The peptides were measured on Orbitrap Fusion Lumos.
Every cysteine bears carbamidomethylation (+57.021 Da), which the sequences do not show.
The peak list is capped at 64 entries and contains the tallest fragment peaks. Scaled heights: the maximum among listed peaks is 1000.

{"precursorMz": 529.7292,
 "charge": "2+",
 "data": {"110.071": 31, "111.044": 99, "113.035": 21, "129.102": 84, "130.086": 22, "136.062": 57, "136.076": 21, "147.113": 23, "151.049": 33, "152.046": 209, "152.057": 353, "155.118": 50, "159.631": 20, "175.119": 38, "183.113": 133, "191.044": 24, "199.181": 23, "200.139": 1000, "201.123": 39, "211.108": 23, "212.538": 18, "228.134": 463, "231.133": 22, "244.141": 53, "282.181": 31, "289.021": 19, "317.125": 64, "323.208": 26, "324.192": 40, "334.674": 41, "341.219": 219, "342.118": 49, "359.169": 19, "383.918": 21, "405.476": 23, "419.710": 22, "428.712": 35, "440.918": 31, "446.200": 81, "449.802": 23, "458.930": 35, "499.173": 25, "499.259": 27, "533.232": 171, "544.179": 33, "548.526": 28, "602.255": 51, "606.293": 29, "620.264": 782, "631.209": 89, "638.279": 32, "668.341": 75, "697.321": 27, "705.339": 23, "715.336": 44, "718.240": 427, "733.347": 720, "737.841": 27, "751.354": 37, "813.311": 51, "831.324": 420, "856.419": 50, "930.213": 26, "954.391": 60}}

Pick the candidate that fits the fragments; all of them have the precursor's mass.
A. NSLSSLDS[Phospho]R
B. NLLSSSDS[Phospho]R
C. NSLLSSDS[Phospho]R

B.

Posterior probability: 0.95
Ion assignments: y1 175.119, y2 342.118, y4 544.179, y5 631.209, y6 718.240, y7 831.324, b2 228.134, b3 341.219, y2-98 244.141, y3-98 359.169, y4-98 446.200, y5-98 533.232, y6-98 620.264, y7-98 733.347, y7-18 813.311, b2-17 211.108, b3-18 323.208, b3-17 324.192, a2 200.139, int(LS-18) 183.113, int(LS) 201.123